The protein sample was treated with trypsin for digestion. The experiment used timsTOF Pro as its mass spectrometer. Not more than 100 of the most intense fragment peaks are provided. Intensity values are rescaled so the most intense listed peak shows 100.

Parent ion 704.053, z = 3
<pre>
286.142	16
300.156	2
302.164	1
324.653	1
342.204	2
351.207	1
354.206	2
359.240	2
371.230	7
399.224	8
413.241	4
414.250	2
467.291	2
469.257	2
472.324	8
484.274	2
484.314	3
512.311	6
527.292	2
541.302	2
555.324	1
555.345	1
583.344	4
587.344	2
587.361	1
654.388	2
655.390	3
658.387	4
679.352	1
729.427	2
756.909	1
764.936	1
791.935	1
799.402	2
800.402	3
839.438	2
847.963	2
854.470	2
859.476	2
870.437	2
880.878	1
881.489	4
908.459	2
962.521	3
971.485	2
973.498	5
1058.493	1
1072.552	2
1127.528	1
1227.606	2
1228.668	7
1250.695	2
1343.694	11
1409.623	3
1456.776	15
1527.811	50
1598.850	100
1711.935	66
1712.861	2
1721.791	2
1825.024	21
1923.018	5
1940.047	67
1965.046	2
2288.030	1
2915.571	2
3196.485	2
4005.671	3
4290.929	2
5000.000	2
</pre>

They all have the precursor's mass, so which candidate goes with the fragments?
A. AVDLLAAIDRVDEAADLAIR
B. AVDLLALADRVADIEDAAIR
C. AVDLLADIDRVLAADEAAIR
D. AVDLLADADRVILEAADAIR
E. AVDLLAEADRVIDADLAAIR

A, namely AVDLLAAIDRVDEAADLAIR. Matched fragment ions of the b and y series: 20 for A, 14 for B, 10 for C, 10 for D and 12 for E.

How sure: 0.99
Interpreted peaks: y3 (359.240) | y4 (472.324) | y5 (587.344) | y6 (658.387) | y7 (729.427) | y9 (973.498) | y10 (1072.552) | y11 (1228.668) | y12 (1343.694) | y13 (1456.776) | y14 (1527.811) | y15 (1598.850) | y16 (1711.935) | y17 (1825.024) | y18 (1940.047) | b3 (286.142) | b4 (399.224) | b5 (512.311) | b6 (583.344) | b7 (654.388) | y16-NH3++ (847.963) | y18-NH3 (1923.018) | a4 (371.230) | a5 (484.314) | int AID (300.156) | int DLL (342.204) | int DLLA (413.241)